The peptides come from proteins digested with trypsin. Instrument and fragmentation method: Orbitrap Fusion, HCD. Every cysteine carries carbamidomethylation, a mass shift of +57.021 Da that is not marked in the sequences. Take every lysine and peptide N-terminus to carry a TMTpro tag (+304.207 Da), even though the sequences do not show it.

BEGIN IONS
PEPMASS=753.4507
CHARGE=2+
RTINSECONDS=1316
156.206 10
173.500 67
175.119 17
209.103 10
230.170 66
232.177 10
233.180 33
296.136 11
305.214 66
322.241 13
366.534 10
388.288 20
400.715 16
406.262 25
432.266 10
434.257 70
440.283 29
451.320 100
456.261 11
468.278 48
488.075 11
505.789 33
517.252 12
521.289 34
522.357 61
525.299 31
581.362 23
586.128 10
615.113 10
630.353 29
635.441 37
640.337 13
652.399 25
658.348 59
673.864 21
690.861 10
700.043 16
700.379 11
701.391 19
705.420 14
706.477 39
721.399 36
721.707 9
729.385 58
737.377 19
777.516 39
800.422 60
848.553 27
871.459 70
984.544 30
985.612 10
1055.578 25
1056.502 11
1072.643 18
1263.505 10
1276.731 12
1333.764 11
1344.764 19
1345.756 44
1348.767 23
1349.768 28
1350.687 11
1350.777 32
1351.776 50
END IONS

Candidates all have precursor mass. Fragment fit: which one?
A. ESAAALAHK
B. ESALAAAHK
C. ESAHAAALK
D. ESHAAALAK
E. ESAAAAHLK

D fits best.

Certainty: secure
Marked peaks:
209.103,int HA
296.136,int SHA
305.214,intact tag
400.715,b5++
406.262,a1
434.257,b1
451.320,y1
521.289,b2
522.357,y2
630.353,a3
635.441,y3
640.337,b3-H2O
658.348,b3
701.391,a4
706.477,y4
729.385,b4
777.516,y5
800.422,b5
848.553,y6
871.459,b6
984.544,b7
985.612,y7
1055.578,b8
1072.643,y8